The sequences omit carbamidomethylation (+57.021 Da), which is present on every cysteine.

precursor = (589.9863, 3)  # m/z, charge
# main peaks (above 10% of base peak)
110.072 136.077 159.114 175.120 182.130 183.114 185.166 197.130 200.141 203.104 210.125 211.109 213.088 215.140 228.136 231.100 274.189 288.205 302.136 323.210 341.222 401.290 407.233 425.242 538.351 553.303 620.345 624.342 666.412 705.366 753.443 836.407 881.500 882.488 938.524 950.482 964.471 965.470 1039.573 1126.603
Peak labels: 175.120 y1, 288.205 y2, 401.290 y3, 538.351 y4, 666.412 y5, 753.443 y6, 881.500 y7, 938.524 y8, 1039.573 y9, 1126.603 y10, 228.136 b2, 341.222 b3, 705.366 y13-H2O++, 210.125 b2-H2O, 211.109 b2-NH3, 323.210 b3-H2O, 425.242 b4-NH3, 553.303 b5-H2O, 624.342 b6-H2O, 200.141 a2, 197.130 int. IT-H2O, 203.104 int. TE-CO, 213.088 int. TE-H2O, 215.140 int. IT, 231.100 int. TE, 302.136 int. TEA, 110.072 H immonium
Peptide call: QVITEASTGQSQHLIR 99%
Matched intensity: 72% | Backbone bonds with an ion: 12 of 15 | From protein: Follistatin-related protein 4 (FSTL4, Q6MZW2)

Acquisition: Taxonomy: Homo sapiens. Peptides were fragmented with HCD.